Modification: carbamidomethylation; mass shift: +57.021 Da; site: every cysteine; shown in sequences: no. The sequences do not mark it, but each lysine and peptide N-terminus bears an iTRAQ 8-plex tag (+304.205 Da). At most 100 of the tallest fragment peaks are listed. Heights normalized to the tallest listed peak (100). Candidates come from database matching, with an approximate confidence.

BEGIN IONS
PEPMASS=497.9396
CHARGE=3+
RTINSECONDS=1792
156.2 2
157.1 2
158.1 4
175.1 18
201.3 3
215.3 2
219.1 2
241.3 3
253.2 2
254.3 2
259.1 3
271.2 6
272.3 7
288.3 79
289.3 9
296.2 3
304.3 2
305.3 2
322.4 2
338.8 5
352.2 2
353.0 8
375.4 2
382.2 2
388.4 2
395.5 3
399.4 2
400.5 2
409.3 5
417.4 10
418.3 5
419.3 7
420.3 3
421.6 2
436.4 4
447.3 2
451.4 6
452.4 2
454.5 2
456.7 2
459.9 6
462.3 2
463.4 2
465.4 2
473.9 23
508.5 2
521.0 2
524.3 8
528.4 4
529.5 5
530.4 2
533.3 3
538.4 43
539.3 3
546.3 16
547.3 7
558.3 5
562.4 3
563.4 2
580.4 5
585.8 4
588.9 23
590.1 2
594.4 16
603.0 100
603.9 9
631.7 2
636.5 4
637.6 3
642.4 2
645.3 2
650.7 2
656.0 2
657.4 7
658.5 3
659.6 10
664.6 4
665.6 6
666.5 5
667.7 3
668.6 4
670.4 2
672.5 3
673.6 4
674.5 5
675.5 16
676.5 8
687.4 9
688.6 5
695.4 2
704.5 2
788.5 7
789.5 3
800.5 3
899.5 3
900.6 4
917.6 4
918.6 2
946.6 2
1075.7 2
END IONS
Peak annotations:
  175.1 y1 +R
  288.3 y2 +L
  417.4 y3 +E
  546.3 y4 +E
  675.5 y5 +E
  788.5 y6 +L
  917.6 y7 +E
  419.3 b1 +N
  704.5 b3 +RE
  409.3 b4++ +L
  946.6 b5 +E
  473.9 b5++
  538.4 b6++ +E
  603.0 b7++ +E
  659.6 b8++ +L
  158.1 y1-NH3
  271.2 y2-NH3
  687.4 b3-NH3
  420.3 b1 M+1
  547.3 y4 M+1
  688.6 b3-NH3 M+1
  789.5 y6 M+1
  918.6 y7 M+1
First choice: NRELEEELR
Est. probability: 99%
Not ruled out: none close
Elemental formula: C55[13C]7H106N19[15N]O22 | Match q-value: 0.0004 | Protein match: C-Jun-amino-terminal kinase-interacting protein 4 (Spag9, A0A0G2K6E8) | Observed mass: 1490.797 Da | Order taken from the database: none

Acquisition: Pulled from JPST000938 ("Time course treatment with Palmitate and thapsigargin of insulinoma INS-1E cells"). In terms of species, the sample is from Rattus rattus. Sample conditions: material: INS-1E insulinoma cells; strain: INS-1E. Protease used: trypsin. Setup: LTQ Orbitrap Velos, CID. The fragment scans are low resolution (about ±0.5 m/z).